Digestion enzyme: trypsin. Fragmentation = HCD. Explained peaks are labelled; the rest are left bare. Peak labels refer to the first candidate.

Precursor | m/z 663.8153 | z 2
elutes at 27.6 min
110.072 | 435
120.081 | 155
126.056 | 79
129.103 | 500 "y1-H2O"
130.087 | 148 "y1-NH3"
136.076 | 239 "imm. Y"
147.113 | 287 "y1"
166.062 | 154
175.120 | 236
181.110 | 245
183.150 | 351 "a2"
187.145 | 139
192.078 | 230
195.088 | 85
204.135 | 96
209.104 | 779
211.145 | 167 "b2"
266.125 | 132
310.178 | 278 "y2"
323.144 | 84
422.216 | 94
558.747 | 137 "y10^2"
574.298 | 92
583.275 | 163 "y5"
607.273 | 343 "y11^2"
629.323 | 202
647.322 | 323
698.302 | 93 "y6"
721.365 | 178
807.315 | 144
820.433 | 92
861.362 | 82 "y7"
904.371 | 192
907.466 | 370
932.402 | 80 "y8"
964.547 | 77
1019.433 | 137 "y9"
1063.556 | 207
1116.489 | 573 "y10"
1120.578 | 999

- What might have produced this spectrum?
  1. LPPSAYDTGDYK	99%